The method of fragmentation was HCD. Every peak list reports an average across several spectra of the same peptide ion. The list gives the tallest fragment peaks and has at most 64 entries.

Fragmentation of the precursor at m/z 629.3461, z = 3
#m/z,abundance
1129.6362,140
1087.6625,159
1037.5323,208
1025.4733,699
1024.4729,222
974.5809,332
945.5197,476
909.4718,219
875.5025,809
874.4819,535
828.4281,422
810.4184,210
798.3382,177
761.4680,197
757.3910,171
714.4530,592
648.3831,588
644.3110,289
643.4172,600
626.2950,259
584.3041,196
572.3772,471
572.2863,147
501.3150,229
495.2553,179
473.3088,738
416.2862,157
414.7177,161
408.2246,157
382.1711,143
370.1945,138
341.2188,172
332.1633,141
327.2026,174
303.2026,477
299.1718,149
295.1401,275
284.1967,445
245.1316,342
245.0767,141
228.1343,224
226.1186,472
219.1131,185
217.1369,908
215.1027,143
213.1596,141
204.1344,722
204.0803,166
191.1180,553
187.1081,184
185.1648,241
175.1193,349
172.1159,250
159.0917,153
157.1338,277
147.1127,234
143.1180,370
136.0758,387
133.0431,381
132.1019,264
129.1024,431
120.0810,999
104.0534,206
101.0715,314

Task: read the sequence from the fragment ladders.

The neutral mass is 1885.016 Da for the 3+ precursor at m/z 629.3461.

y series, read from the C-terminus, beginning at water plus a proton (19.018):
y1 147.1127: +128.0949 = K
y2 204.1344: +57.0217 = G
y3 303.2026: +99.0682 = V
y4 416.2862: +113.0836 = L/I
y5 473.3088: +57.0226 = G
y6 572.3772: +99.0684 = V
y7 643.4172: +71.0400 = A
y8 714.4530: +71.0358 = A
y 874.4819: +160.0289 = a gap (could be C + G, in either order)
y 945.5197: +71.0378 = A
y 1129.6362: +184.1165 = a gap (could be A + L/I, in either order)
Taking the last y ion from MH+ leaves 756.39 = a gap of unknown composition

b-ion series, N-terminus onward, starting at 1.007 (a proton):
b2 245.1316: +244.1243 = a gap (could be F + P, or L/I + M, in either order)
b3 332.1633: +87.0317 = S
b 644.3110: +312.1477 = a gap of unknown composition
b 757.3910: +113.0800 = L/I
b 828.4281: +71.0371 = A

b 828.4281 plus y 945.5197 differs from the neutral mass plus two protons by 113.08 = L/I

From these steps alone: {244.1243}S{312.1477}LALA{160.0289}AAVGLVGK. Mass does not tell L from I, so L stands for either.

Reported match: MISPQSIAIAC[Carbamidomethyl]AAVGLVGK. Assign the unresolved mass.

MI accounts for the 244.1243 gap (calc. 244.125).
PQS accounts for the 312.1477 gap (calc. 312.143).
C[Carbamidomethyl] accounts for the 160.0289 gap (calc. 160.031).
Whole peptide: calculated 1885.017 Da, measured 1885.016.

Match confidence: very high
Assigned peaks: 101.0715 immonium Q; 104.0534 immonium M; 129.1024 y1-H2O; 133.0431 immonium C(cam); 147.1127 y1; 187.1081 y2-NH3; 204.1344 y2; 217.1369 a2; 228.1343 int. AVG; 245.1316 b2; 299.1718 int. AAVG; 303.2026 y3; 327.2026 int. GLVG; 332.1633 b3; 341.2188 int. AVGL; 416.2862 y4; 473.3088 y5; 572.3772 y6; 626.2950 b6-H2O; 643.4172 y7; 644.3110 b6; 714.4530 y8; 757.3910 b7; 810.4184 b8-H2O; 828.4281 b8; 874.4819 y9; 945.5197 y10; 1129.6362 y12